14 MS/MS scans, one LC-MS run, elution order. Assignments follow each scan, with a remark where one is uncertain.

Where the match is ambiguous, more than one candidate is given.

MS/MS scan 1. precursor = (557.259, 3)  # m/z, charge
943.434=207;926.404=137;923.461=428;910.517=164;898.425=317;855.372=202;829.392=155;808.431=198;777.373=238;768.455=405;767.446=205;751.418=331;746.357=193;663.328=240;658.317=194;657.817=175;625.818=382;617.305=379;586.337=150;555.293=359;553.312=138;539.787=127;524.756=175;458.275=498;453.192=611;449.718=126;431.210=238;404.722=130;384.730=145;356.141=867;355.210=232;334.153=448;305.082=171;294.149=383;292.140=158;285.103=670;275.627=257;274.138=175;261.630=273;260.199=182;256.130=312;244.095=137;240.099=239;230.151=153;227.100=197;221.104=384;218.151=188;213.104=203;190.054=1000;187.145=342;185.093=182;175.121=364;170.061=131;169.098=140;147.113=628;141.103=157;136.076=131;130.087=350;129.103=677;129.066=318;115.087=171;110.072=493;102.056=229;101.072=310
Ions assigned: immonium E at 102.056 | immonium H at 110.072 | y_1-H2O at 129.103 | y_1-NH3 at 130.087 | y_1 at 147.113 | b_2-CH4SO at 221.104 | b_4 2+ at 227.100 | b_5 2+ at 275.627 | b_2 at 285.103 | b_3-CH4SO at 292.140 | b_3 at 356.141 | b_4 at 453.192 | y_11 2+ at 657.817 | y_11 2+ iso1 at 658.317 | b_6 at 663.328 | b_7 at 777.373
Potential peptides: {"M[Oxidation]HAPPINM[Dioxidation]ESVHMK": 0.75, "M[Oxidation]HAPPINMESVHM[Dioxidation]K": 0.10}
Protein match: Coatomer subunit delta (ARCN1, P48444)
Location: 264-277
Measured neutral mass: 1668.755 Da

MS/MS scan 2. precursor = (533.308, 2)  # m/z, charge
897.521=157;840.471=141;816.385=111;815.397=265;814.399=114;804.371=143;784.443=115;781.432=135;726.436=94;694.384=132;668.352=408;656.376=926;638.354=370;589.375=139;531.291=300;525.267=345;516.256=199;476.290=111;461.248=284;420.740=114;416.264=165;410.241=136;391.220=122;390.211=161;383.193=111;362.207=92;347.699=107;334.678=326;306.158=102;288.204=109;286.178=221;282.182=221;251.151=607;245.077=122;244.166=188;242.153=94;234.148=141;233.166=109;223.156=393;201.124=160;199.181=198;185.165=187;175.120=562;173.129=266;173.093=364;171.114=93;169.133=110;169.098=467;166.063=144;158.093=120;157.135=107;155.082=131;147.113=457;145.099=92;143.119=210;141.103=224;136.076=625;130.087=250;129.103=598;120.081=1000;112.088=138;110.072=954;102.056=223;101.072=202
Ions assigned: immonium Q at 101.072 | immonium R-NH3 at 112.088 | a_2 at 141.103 | y_1-NH3 at 158.093 | b_2 at 169.098 | y_1 at 175.120 | b_3 at 282.182 | y_2 at 288.204 | b_4 at 410.241 | y_6 at 656.376 | y_8 at 897.521
Potential peptides: {"PALQPSPSIR": 0.99}
Monoisotopic mass: 1064.5978 Da
Bonds covered: 5 of 9
Protein match: TBC1 domain family member 10A (TBC1D10A, Q9BXI6)
Location: 402-411
Measured neutral mass: 1064.601 Da

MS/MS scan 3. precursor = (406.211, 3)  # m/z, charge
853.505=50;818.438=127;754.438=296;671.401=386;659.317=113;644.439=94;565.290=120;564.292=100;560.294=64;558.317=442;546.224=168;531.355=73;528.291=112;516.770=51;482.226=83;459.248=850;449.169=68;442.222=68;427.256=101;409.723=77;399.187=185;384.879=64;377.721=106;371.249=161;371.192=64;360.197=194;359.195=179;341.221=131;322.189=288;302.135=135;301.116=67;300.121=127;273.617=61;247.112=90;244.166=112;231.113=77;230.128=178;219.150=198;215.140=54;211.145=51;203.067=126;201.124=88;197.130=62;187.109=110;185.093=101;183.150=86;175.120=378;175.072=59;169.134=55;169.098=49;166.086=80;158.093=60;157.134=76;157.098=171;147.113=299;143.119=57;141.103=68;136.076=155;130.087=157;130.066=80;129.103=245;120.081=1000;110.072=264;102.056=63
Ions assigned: immonium H at 110.072 | immonium F at 120.081 | a_2 at 157.098 | y_1-NH3 at 158.093 | int. SD-CO at 175.072 | y_1 at 175.120 | b_2 at 185.093 | int. SD at 203.067 | y_3 2+ at 230.128 | int. VM[Oxidation] at 247.112 | b_3 at 300.121 | int. SDV at 302.135 | y_2 at 322.189 | int. VM[Oxidation]L at 360.197 | a_4 at 371.192 | y_6-CH4SO 2+ at 377.721 | precursor-CH4SO 3+ at 384.879 | b_4 at 399.187 | y_6 2+ at 409.723 | y_3-NH3 at 442.222 | int. SDVM[Oxidation] at 449.169 | y_3 at 459.248 | b_5-CH4SO at 482.226 | y_8 2+ at 516.770 | b_5 at 546.224 | y_4 at 558.317 | y_5 at 671.401 | y_6-CH4SO at 754.438 | y_6 at 818.438 | y_7-CH4SO at 853.505
Potential peptides: {"PSDVM[Oxidation]LVHFR": 0.99}
Monoisotopic mass: 1215.6070 Da
Bonds covered: 8 of 9
Protein match: Ataxin-2-like protein (ATXN2L, Q8WWM7)
Location: 187-196
Measured neutral mass: 1215.611 Da

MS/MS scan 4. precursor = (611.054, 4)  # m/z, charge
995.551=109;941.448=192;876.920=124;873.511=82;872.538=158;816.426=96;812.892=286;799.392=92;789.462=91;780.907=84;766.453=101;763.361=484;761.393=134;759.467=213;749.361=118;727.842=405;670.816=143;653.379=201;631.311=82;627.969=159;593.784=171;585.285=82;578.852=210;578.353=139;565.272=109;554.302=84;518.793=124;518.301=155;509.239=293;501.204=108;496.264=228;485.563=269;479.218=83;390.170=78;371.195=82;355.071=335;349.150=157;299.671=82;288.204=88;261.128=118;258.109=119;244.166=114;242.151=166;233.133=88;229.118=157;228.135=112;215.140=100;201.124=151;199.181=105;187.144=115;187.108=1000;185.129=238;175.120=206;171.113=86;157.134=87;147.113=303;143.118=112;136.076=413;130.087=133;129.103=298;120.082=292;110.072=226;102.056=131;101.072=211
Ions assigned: immonium Q at 101.072 | immonium E at 102.056 | immonium H at 110.072 | immonium F at 120.082 | y_2 at 187.108 | int. QEI at 371.195 | int. EIM[Oxidation] at 390.170 | int. GFHH at 479.218 | b_15 3+ at 485.563 | b_16 3+ at 509.239 | b_11 2+ at 565.272 | b_12 2+ at 593.784 | b_19 3+ at 627.969 | b_14 2+ at 670.816 | b_15 2+ at 727.842 | b_16 2+ at 763.361 | b_17 2+ at 812.892 | b_18 2+ at 876.920 | b_19 2+ at 941.448
Potential peptides: {"GRPAPGFHHGDGPGNAVQEIM[Oxidation]IPA": 0.90}
Monoisotopic mass: 2440.1706 Da
Bonds covered: 9 of 23
Protein match: Far upstream element-binding protein 1 (FUBP1, Q96AE4)
Location: 171-194
Measured neutral mass: 2440.187 Da

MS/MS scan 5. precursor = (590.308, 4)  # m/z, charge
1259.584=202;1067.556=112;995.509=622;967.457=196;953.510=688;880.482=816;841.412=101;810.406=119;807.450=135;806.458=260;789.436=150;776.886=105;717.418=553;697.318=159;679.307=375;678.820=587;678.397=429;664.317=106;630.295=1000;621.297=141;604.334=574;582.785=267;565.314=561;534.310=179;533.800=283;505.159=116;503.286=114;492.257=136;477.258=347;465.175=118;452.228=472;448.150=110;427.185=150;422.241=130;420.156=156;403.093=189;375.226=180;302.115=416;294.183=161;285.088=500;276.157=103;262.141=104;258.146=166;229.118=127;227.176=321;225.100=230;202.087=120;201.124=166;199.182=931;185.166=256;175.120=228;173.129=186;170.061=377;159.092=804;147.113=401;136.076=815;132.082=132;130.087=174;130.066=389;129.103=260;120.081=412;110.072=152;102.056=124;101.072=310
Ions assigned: immonium Q at 101.072 | immonium H at 110.072 | immonium Y at 136.076 | y_1 at 175.120 | b_2 at 225.100 | int. PPV at 294.183 | int. PPVQ at 422.241 | y_3 at 452.228 | y_4 at 565.314 | b_11-H2O 2+ at 621.297 | b_11 2+ at 630.295 | y_5 at 678.397 | b_12 2+ at 678.820 | b_14 2+ at 776.886 | y_6-NH3 at 789.436 | y_6 at 806.458 | y_18 2+ at 1067.556 | b_11 at 1259.584
Potential peptides: {"SHLQDNIQHADPPVQILYNR": 0.90}
Monoisotopic mass: 2357.1876 Da
Bonds covered: 8 of 19
Measured neutral mass: 2357.203 Da

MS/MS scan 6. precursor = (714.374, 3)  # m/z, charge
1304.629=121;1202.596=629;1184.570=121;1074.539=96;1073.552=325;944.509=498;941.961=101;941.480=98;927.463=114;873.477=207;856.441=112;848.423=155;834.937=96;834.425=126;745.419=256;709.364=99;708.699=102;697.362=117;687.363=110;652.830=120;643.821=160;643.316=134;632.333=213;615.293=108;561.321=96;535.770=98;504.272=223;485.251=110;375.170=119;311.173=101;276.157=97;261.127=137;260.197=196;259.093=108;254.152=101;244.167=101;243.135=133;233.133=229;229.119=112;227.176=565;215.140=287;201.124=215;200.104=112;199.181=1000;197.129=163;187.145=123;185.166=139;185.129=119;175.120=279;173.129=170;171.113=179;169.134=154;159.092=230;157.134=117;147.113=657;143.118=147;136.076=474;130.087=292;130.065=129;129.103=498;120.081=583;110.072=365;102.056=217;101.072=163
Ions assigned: immonium H at 110.072 | y_1-H2O at 129.103 | y_1-NH3 at 130.087 | y_1 at 147.113 | immonium W at 159.092 | b_2-CH4SO at 197.129 | a_2 at 233.133 | y_2 at 260.197 | b_2 at 261.127 | b_3-CH4SO at 311.173 | b_3 at 375.170 | y_8 2+ at 485.251 | y_9 2+ at 535.770 | y_11-H2O 2+ at 643.821 | y_11 2+ at 652.830 | precursor-NH3 3+ at 708.699 | y_12 2+ at 709.364 | y_14 2+ at 834.425 | b_15 2+ at 848.423 | y_11 at 1304.629
Potential peptides: {"M[Oxidation]LNVHLLPHTHDDVGWLK": 0.99}
Monoisotopic mass: 2140.0888 Da
Bonds covered: 10 of 17
Protein match: Lysosomal alpha-mannosidase (MAN2B1, O00754)
Location: 62-79
Measured neutral mass: 2140.100 Da

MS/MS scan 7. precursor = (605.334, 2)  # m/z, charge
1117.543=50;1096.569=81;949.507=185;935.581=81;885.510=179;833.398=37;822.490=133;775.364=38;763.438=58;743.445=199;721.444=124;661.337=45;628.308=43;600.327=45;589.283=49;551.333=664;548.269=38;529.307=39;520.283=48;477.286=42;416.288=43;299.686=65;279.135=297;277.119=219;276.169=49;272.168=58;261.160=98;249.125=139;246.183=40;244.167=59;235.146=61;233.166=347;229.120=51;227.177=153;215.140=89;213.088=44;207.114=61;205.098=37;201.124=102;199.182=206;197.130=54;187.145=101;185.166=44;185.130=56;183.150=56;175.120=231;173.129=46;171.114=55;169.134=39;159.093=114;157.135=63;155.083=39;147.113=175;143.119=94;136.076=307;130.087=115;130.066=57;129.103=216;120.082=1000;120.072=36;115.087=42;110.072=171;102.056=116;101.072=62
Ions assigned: immonium E at 102.056 | immonium F at 120.082 | y_1-H2O at 129.103 | y_1-NH3 at 130.087 | y_1 at 147.113 | a_2 at 233.166 | y_2 at 246.183 | b_2 at 261.160 | y_4 at 416.288 | y_7 at 763.438 | y_9-CH4SO at 885.510 | y_9 at 949.507 | y_10 at 1096.569
Potential peptides: {"IFGESIM[Oxidation]IGVK": 0.85}
Monoisotopic mass: 1208.6475 Da
Bonds covered: 6 of 10
Protein match: Nucleoporin NUP35 (NUP35, Q8NFH5)
Location: 231-241
Measured neutral mass: 1208.653 Da

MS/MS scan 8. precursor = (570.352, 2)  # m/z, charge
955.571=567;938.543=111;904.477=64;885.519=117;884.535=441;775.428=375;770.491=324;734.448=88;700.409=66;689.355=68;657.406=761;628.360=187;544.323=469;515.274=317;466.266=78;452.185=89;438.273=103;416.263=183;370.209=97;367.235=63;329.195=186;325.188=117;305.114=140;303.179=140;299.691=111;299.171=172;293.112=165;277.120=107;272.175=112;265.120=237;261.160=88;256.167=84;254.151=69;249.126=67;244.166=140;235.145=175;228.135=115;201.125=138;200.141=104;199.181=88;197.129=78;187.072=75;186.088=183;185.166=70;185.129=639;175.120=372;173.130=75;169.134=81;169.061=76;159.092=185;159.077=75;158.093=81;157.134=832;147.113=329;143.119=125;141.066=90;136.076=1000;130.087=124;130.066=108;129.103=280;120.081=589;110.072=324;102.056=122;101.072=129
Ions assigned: immonium Q at 101.072 | a_2 at 157.134 | y_1-NH3 at 158.093 | y_1 at 175.120 | b_2 at 185.129 | b_3 at 256.167 | int. LAN at 299.171 | y_2 at 303.179 | b_4 at 370.209 | y_3 at 416.263 | b_5-NH3 at 466.266 | y_4 at 544.323 | y_5 at 657.406 | y_6 at 770.491 | y_7 at 884.535 | y_8-NH3 at 938.543 | y_8 at 955.571
Potential peptides: {"ALANLLQIQR": 0.99}
Monoisotopic mass: 1138.6822 Da
Bonds covered: 8 of 9
Protein match: RNA transcription, translation and transport factor protein (RTRAF, Q9Y224)
Location: 136-145
Measured neutral mass: 1138.689 Da

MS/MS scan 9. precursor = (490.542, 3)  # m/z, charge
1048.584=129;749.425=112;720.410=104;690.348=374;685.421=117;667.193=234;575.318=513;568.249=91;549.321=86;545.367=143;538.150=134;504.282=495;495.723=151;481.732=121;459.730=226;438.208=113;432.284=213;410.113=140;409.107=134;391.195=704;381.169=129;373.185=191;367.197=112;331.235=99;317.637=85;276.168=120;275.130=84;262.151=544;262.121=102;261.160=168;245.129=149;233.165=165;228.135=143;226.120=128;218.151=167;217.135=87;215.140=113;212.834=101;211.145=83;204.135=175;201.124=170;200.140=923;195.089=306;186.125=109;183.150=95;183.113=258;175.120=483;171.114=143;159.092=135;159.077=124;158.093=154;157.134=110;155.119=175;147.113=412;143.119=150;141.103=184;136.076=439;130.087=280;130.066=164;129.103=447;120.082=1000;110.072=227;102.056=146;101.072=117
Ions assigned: immonium Q at 101.072 | immonium E at 102.056 | y_1-NH3 at 158.093 | y_1 at 175.120 | a_2 at 200.140 | b_2 at 228.135 | y_2-NH3 at 245.129 | y_2 at 262.151 | y_3-H2O at 373.185 | y_3 at 391.195 | y_4 at 504.282 | b_4 at 538.150 | y_5 at 575.318 | b_5 at 667.193 | y_6 at 690.348
Potential peptides: {"NLQEEIDALESR and an iron(III) ion in place of three protons (+52.911 Da), position not fixed by the fragments": 0.90}
Protein match: Prefoldin subunit 4 (PFDN4, Q9NQP4)
Location: 93-104
Measured neutral mass: 1468.604 Da

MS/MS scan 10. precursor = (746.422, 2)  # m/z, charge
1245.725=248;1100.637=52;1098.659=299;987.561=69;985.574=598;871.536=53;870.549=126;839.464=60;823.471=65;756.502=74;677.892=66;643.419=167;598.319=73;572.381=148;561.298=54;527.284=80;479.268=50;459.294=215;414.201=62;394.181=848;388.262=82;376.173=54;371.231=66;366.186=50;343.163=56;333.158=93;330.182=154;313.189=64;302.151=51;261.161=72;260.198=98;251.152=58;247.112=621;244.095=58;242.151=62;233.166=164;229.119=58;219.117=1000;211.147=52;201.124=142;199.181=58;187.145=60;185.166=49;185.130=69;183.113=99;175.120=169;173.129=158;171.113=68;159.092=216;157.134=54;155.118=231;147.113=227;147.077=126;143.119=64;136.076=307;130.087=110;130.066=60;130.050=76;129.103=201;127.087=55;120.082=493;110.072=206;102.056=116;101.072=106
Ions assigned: immonium Q at 101.072 | immonium F at 120.082 | y_1-H2O at 129.103 | y_1-NH3 at 130.087 | y_1 at 147.113 | int. IA-CO at 157.134 | b_2-CH4SO at 183.113 | int. IA at 185.130 | int. IN[Deamidated]-CO at 201.124 | a_2 at 219.117 | int. IN[Deamidated] at 229.119 | int. FI-CO at 233.166 | int. QI at 242.151 | b_2 at 247.112 | y_2 at 260.198 | int. FI at 261.161 | int. LAQ at 313.189 | b_3-CH4SO at 330.182 | int. IN[Deamidated]N at 343.163 | a_3 at 366.186 | y_3-NH3 at 371.231 | b_3-H2O at 376.173 | y_3 at 388.262 | b_3 at 394.181 | int. N[Deamidated]NIA at 414.201 | y_4 at 459.294 | y_5 at 572.381 | y_6 at 643.419 | y_7 at 756.502 | y_8 at 870.549 | y_9 at 985.574 | y_10 at 1098.659 | y_11 at 1245.725
Potential peptides: {"M[Oxidation]VFIN[Deamidated]NIALAQIK": 0.75, "M[Oxidation]VFINN[Deamidated]IALAQIK": 0.20}
Protein match: Leucine-rich PPR motif-containing protein, mitochondrial (LRPPRC, P42704)
Location: 1177-1189
Measured neutral mass: 1490.829 Da

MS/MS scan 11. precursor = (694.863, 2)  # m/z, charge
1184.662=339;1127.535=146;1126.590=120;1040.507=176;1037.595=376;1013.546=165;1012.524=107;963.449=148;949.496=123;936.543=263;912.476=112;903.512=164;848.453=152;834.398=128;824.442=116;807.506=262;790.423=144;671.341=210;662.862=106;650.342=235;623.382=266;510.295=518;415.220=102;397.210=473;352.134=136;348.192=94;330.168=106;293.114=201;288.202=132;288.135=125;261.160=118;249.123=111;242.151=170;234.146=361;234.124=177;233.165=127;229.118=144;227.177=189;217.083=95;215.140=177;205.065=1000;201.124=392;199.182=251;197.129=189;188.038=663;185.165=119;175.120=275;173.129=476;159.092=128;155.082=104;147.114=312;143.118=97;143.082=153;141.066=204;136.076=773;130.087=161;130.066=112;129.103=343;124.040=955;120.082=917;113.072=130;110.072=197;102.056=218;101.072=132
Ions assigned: immonium E at 102.056 | immonium F at 120.082 | y_1-H2O at 129.103 | y_1-NH3 at 130.087 | immonium Y at 136.076 | b_2-CH4SO at 141.066 | y_1 at 147.114 | b_2 at 205.065 | y_2 at 234.146 | b_3-CH4SO at 288.135 | b_3 at 352.134 | y_3 at 397.210 | int. TELA at 415.220 | y_4 at 510.295 | y_5 at 623.382 | precursor-CH4SO 2+ at 662.862 | y_7 at 807.506 | y_8 at 936.543 | y_9 at 1037.595 | y_10 at 1184.662
Potential peptides: {"GM[Oxidation]FTELAILYSK": 0.99}
Monoisotopic mass: 1387.7057 Da
Bonds covered: 9 of 11
Measured neutral mass: 1387.711 Da

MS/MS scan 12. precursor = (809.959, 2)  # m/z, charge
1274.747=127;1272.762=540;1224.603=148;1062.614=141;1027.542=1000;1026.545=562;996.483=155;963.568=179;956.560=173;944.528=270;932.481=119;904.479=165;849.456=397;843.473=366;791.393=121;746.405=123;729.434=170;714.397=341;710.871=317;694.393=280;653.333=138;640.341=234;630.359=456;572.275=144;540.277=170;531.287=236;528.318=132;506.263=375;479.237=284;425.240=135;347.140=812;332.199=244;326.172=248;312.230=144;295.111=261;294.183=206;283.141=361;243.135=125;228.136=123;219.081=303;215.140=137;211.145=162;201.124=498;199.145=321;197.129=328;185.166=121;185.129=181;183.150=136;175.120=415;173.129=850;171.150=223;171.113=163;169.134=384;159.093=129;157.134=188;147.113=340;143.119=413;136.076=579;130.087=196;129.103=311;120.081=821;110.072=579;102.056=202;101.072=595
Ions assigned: immonium Q at 101.072 | immonium E at 102.056 | immonium F at 120.081 | y_1-H2O at 129.103 | y_1-NH3 at 130.087 | y_1 at 147.113 | y_2-NH3 at 201.124 | b_2 at 219.081 | b_3-CH4SO at 283.141 | b_3 at 347.140 | int. PIVAF at 528.318 | y_10 at 1062.614 | y_12 at 1272.762
Potential peptides: {"M[Oxidation]AQPIVAFTVVEVAK": 0.55}
Measured neutral mass: 1617.903 Da

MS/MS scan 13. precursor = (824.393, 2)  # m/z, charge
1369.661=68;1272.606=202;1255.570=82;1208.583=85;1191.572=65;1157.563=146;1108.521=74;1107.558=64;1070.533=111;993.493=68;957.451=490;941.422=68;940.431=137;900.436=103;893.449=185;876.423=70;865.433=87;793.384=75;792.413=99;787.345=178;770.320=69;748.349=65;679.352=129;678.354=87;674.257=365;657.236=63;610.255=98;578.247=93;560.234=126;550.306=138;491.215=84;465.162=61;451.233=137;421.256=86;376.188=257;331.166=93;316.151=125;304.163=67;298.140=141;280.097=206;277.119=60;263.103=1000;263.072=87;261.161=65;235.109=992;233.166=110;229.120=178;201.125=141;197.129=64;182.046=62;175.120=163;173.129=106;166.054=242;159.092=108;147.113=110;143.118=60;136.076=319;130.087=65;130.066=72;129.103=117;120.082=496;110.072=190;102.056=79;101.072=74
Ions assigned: immonium Q at 101.072 | immonium E at 102.056 | immonium H at 110.072 | immonium F at 120.082 | y_1 at 166.054 | int. SL-CO at 173.129 | int. SL at 201.125 | int. ID at 229.120 | int. FI-CO at 233.166 | a_2 at 235.109 | int. FI at 261.161 | y_2-NH3 at 263.072 | b_2 at 263.103 | y_2 at 280.097 | int. IDS-H2O at 298.140 | int. IDS at 316.151 | b_3 at 376.188 | int. GLLH at 421.256 | b_4 at 491.215 | b_5-H2O at 560.234 | b_5 at 578.247 | y_5-NH3 at 657.236 | y_5 at 674.257 | b_7 at 748.349 | y_6-NH3 at 770.320 | y_6 at 787.345 | y_8-CH4SO at 893.449 | y_7 at 900.436 | y_8-NH3 at 940.431 | y_8 at 957.451 | y_9 at 1070.533 | y_10 at 1157.563 | y_11-NH3 at 1255.570 | y_11 at 1272.606
Potential peptides: {"DFIDSLGLLHEQNM[Oxidation]": 0.99}
Monoisotopic mass: 1646.7610 Da
Bonds covered: 10 of 13
Protein match: Eukaryotic translation initiation factor 3 subunit M (EIF3M, Q7L2H7)
Location: 261-274
Measured neutral mass: 1646.771 Da

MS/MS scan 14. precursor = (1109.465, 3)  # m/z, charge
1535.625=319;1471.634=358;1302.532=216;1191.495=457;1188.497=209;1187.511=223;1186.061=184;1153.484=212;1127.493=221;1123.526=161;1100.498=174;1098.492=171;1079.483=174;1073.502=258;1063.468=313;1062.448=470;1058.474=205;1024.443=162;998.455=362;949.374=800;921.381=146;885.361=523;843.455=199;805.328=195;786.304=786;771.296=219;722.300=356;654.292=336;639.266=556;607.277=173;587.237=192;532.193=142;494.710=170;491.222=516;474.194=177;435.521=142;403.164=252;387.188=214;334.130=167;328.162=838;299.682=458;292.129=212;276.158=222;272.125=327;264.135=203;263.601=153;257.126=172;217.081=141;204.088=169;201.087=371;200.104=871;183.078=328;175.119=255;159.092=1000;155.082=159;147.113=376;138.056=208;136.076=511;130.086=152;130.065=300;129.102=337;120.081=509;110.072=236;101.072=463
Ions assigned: immonium Q at 101.072 | immonium F at 120.081 | y_1-H2O at 129.102 | y_1-NH3 at 130.086 | immonium Y at 136.076 | y_1 at 147.113 | immonium W at 159.092 | b_2-NH3 at 183.078 | b_2 at 200.104 | int. AE at 201.087 | int. SE at 217.081 | int. QQ at 257.126 | int. QY-CO at 264.135 | int. AAE at 272.125 | y_2 at 276.158 | int. QY at 292.129 | b_3 at 328.162 | y_3-H2O at 387.188 | b_4-NH3 at 474.194 | b_4 at 491.222 | y_9-H2O 2+ at 587.237 | b_5 at 654.292 | y_6 at 786.304 | y_7 at 949.374 | b_9 at 1058.474 | y_8 at 1062.448 | b_10 at 1187.511 | y_9 at 1191.495 | y_10-NH3 at 1302.532 | y_12 at 1535.625
Potential peptides: {"AQQYYFDAAEAEAWM[Oxidation]SEQELYMM[Dioxidation]SEEK": 0.45, "AQQYYFDAAEAEAWM[Oxidation]SEQELYM[Dioxidation]MSEEK": 0.40}
Protein match: Spectrin beta chain, non-erythrocytic 1 (SPTBN1, Q01082)
Location: 1594-1620
Measured neutral mass: 3325.373 Da

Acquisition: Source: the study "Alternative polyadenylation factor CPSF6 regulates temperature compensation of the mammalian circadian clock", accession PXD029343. Sample from Homo sapiens. The sample: strain: U-2 OS; material: cells. Protease: trypsin. The mass spectrometer used was Q Exactive HF, with HCD as the fragmentation method.